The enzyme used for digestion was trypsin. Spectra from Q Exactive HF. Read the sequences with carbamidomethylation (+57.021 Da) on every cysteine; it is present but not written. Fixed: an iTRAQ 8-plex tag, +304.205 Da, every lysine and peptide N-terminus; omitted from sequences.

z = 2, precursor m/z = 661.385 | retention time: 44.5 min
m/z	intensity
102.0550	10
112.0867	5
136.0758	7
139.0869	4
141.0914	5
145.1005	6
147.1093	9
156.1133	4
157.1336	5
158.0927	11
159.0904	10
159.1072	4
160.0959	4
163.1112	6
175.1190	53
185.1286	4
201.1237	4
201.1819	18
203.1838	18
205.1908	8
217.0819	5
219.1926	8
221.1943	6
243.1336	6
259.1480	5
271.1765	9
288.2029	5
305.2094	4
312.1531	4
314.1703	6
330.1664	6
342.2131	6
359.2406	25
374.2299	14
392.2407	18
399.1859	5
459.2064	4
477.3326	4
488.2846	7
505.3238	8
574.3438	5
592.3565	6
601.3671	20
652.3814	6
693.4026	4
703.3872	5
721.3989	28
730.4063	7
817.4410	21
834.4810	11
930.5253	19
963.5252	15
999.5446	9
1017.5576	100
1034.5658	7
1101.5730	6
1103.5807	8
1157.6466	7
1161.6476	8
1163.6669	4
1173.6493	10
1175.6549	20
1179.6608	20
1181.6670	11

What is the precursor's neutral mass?
That works out to 1320.755 Da: (m/z − 1.00728) × 2.

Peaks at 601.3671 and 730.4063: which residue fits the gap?
Gap 129.0392: glutamate (E), residue mass 129.0426.

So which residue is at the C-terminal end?
It is arginine (R).

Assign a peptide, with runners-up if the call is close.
{"SLSELEALR": 0.99}

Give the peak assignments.
- 175.1190: y1+
- 721.3989: b4+
- 359.2406: y3+
- 817.4410: y7+
- 601.3671: y5+
- 930.5253: y8+
- 392.2407: b1+
- 963.5252: b6+
- 834.4810: b5+
- 158.0927: y1-NH3+
- 102.0550: immonium E
- 271.1765: y2-NH3+
- 505.3238: b2+
- 730.4063: y6+
- 1034.5658: b7+
- 488.2846: y4+
- 342.2131: y3-NH3+
- 652.3814: parent-H2O++
- 243.1336: internal-EL
- 592.3565: b3+
- 330.1664: internal-LSE
- 314.1703: internal-LEA
- 217.0819: internal-SE
- 703.3872: b4-H2O+
- 157.1336: internal-AL-CO
- 112.0867: immonium R-NH3
- 574.3438: b3-H2O+
- 288.2029: y2+
- 201.1237: internal-LS
- 477.3326: a2+
- 185.1286: internal-AL
- 312.1531: internal-LSE-H2O
- 693.4026: a4+
- 459.2064: internal-SELE